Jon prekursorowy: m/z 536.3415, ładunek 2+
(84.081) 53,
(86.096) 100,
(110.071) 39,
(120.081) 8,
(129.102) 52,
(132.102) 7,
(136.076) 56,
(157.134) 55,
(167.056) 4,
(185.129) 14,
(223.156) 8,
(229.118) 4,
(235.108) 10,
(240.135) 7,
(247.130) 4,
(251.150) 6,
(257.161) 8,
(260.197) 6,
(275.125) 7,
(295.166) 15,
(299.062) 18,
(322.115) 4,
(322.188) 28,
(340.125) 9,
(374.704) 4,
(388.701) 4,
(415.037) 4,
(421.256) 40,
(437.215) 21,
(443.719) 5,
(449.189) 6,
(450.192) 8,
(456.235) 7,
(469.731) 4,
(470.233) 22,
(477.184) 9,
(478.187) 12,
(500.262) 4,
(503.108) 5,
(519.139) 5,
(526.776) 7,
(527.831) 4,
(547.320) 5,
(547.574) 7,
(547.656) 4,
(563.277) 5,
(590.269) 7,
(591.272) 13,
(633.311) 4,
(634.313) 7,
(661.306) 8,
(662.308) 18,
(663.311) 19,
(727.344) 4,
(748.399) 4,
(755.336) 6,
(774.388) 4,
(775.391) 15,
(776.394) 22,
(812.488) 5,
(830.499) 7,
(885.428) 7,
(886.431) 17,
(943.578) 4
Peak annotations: 132.102 is y1 +L; 260.197 is y2 +K; 830.499 is y7; 943.578 is y8 +L; 812.488 is b7; 527.831 is precursor-NH3++; 84.081 is imm K-NH3; 86.096 is imm L/I
Suggested sequence: KLNLLETKL
Confidence in the match: long shot, 35%
Other candidates: KLVELTQKL, long shot, 25%; something unlisted, toss-up, 40%
Observed mass: 1070.668 Da

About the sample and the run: Species sampled: Homo sapiens. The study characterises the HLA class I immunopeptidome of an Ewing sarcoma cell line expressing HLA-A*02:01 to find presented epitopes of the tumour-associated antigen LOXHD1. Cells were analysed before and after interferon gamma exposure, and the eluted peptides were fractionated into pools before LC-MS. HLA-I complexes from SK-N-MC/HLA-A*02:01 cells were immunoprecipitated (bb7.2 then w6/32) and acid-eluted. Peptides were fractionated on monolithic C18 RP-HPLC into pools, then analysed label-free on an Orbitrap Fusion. The sample: run type: fraction series; strain: SK-N-MC expressing HLA-A*02:01; material: cells; health: Ewing sarcoma; treatment: interferon gamma; dose: 100 IU/mL; time: 24 h; extract: HLA class I peptides (bb7.2 immunoprecipitation); fraction: 10. Data were acquired on peptides that had not been treated with a protease. Fragment spectra were generated by HCD and measured on Orbitrap Fusion.